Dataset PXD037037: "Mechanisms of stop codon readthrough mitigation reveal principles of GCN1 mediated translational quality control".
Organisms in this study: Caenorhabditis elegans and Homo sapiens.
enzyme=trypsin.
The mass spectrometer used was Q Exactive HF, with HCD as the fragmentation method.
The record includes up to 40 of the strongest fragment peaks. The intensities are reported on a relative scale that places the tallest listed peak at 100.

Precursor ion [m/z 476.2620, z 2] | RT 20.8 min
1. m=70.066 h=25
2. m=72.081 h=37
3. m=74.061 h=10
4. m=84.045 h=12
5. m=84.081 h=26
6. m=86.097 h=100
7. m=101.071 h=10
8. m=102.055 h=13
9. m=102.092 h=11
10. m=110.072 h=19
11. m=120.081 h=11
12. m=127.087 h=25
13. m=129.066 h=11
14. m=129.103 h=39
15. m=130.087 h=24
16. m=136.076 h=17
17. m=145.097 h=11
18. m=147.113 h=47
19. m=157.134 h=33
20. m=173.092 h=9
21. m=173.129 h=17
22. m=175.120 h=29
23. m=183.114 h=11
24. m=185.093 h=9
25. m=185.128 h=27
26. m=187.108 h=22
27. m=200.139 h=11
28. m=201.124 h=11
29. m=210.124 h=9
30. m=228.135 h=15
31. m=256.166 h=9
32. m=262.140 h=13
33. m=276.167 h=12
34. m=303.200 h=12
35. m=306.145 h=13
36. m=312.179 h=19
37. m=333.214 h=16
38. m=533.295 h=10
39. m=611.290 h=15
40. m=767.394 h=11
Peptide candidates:
1) LAAYAEK[+58.0055]K (more likely than not, 75%)
Observed mass: 950.509 Da
Peak labels:
mz,ion
147.113,y1 +K
333.214,y2 +K[+58.0055]
533.295,y4 +AE
767.394,y6 +AY
185.128,b2 +LA
256.166,b3 +A
129.103,y1-H2O
130.087,y1-NH3
157.134,a2
306.145,int. AAY
84.045,imm E-H2O
84.081,imm K-NH3
86.097,imm L/I
102.055,imm E
136.076,imm Y